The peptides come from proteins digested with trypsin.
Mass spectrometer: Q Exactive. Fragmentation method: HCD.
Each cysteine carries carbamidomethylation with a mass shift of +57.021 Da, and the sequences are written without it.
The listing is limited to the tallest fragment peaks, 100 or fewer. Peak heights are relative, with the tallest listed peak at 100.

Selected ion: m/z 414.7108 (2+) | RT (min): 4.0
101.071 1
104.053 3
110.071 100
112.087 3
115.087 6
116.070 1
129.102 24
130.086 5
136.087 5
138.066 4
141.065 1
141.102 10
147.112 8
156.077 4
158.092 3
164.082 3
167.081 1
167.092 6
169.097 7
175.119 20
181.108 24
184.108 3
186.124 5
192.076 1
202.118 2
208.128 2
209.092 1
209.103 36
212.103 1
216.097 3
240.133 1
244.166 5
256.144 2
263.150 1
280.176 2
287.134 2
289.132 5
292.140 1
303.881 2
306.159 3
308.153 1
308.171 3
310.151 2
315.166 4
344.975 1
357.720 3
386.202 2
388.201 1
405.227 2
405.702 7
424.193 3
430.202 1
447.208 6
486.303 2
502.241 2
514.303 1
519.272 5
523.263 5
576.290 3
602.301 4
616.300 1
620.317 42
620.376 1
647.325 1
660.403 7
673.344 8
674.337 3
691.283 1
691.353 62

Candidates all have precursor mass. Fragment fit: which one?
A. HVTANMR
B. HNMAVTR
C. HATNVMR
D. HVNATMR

Best fit: C
Matched b and y ions per candidate: 4 for A, 2 for B, 10 for C and 4 for D.

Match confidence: 0.99
Fragment matches: 104.053: imm(M) | 110.071: imm(H) | 112.087: imm(R-NH3) | 158.092: y(1)-NH3 | 175.119: y(1) | 181.108: a(2) | 209.103: b(2) | 216.097: int TN | 287.134: int ATN | 289.132: y(2)-NH3 | 292.140: b(3)-H2O | 306.159: y(2) | 310.151: b(3) | 315.166: int TNV | 386.202: int ATNV | 388.201: y(3)-NH3 | 405.227: y(3) | 405.702: precursor-H2O^2+ | 424.193: b(4) | 502.241: y(4)-NH3 | 519.272: y(4) | 523.263: b(5) | 602.301: y(5)-H2O | 620.317: y(5) | 673.344: y(6)-H2O | 691.353: y(6)